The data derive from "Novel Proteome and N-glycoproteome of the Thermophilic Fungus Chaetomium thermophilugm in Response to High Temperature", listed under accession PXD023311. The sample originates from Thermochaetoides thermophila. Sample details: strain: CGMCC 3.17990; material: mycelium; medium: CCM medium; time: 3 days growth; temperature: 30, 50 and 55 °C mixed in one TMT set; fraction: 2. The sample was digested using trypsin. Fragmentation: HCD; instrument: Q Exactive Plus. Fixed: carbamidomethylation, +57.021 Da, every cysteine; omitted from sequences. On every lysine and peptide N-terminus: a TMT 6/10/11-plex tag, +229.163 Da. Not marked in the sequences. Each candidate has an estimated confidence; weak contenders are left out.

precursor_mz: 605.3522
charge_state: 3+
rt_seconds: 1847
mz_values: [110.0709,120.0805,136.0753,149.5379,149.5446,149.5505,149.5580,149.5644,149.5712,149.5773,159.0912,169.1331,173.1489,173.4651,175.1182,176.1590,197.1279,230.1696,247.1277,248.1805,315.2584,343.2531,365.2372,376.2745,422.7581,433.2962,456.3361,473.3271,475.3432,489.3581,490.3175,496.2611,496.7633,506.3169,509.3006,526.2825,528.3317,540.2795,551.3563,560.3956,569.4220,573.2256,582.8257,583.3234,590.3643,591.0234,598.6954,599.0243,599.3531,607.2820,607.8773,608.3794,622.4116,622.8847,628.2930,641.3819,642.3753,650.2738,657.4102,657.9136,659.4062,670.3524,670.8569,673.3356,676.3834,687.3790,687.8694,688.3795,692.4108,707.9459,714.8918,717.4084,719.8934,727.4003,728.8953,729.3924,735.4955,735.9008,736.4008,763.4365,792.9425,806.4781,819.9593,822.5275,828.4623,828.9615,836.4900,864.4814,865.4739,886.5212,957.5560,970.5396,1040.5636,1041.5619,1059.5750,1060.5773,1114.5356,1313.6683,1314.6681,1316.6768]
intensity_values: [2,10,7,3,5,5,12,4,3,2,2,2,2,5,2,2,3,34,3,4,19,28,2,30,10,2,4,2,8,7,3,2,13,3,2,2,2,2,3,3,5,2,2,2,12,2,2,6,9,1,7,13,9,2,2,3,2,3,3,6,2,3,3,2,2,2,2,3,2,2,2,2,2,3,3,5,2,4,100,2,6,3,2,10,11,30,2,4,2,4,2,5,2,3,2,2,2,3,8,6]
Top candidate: IPGGSLTDSIFVK plus a sodium ion in place of a proton (+21.982 Da), site not determined
Certainty: fairly confident, 90%
Protein: T-complex protein 1 subunit eta (CTHT_0018870, G0S2X8) | Location: 223-235 | Organism: Chaetomium thermophilum
Peak labels:
  376.2745 y(1)
  475.3432 y(2)
  622.4116 y(3)
  735.4955 y(4)
  822.5275 y(5)
  1060.5773 y(7)
  687.8694 y(11) 2+
  736.4008 y(12) 2+
  343.2531 b(1)
  641.3819 b(5)
  727.4003 y(12)-H2O 2+
  315.2584 a(1)
  599.3531 precursor-H2O 3+
  120.0805 F immonium
  230.1696 whole tag